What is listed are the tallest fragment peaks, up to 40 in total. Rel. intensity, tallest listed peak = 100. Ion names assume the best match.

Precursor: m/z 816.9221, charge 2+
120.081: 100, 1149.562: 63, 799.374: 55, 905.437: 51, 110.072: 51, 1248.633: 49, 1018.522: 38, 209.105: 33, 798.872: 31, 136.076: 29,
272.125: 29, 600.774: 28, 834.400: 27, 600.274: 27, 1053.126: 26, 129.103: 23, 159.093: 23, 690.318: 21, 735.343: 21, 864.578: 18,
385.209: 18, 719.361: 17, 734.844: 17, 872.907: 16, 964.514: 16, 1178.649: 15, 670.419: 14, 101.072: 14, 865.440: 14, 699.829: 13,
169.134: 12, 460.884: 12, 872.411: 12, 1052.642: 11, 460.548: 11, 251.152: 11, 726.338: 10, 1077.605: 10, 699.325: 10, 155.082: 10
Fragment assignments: 834.400 y(8) | 905.437 y(9) | 1018.522 y(10) | 1149.562 y(11) | 1248.633 y(12) | 272.125 b(3) | 385.209 b(4)
Best hit: EAAIVMLADAVEASSR
Probability correct: 90%
PTMs: none
Chemical formula: C68H117N19O25S
Theoretical neutral mass: 1631.8189 Da
Share of listed intensity explained: 27%
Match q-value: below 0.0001
Protein match: HDIG domain protein (DVU_1882, Q72AV8)

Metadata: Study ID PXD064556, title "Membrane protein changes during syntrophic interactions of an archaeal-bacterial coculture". The study's record names Nitratidesulfovibrio vulgaris str. Hildenborough and Methanococcus maripaludis S2. Protein digestion was performed with trypsin. Measured on Orbitrap Exploris 480 (HCD).